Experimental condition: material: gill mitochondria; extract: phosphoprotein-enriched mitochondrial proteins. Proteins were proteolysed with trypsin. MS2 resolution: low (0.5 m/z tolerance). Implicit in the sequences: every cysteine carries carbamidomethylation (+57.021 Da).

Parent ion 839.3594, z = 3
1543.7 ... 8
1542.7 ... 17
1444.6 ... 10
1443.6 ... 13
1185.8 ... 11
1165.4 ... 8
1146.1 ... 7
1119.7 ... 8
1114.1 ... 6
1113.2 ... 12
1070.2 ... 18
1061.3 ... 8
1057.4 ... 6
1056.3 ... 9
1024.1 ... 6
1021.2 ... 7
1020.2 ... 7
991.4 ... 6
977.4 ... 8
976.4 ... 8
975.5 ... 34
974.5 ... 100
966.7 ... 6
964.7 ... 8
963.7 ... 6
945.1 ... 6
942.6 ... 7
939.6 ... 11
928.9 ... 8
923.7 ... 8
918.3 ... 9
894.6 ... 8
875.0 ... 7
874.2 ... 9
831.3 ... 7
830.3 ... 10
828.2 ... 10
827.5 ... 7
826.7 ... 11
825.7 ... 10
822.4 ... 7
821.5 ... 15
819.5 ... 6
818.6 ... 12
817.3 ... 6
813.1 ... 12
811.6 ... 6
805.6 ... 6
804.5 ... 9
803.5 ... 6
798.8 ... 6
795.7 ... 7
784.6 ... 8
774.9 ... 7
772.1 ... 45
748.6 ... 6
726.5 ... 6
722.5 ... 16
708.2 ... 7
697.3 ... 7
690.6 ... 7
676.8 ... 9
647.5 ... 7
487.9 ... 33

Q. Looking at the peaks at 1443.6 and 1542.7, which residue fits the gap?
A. Here the gap is 99.1, a match for valine (V) with its residue mass of 99.1.

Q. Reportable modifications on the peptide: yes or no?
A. No, none to report.

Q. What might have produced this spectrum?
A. DYVYSTDYECFVPETWQWK
Probability: 99%

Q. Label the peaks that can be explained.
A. 647.5 (y4) | 974.5 (y7) | 487.9 (y7(2+)) | 894.6 (y13(2+)) | 945.1 (y14(2+)) | 1070.2 (y16(2+)) | 1119.7 (y17(2+)) | 1443.6 (b11) | 722.5 (b11(2+)) | 1542.7 (b12) | 772.1 (b12(2+)) | 1185.8 (b18(2+)) | 1061.3 (y16-H2O(2+)) | 975.5 (y7 isotope) | 1444.6 (b11 isotope) | 1543.7 (b12 isotope)

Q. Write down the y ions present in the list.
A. y4, y7, y13, y14, y16 and y17.

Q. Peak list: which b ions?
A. b11, b12 and b18.

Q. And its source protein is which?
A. Malic enzyme (A0A8W8JA78), residues 585 to 603; the same sequence is also encoded elsewhere (other genes: 2).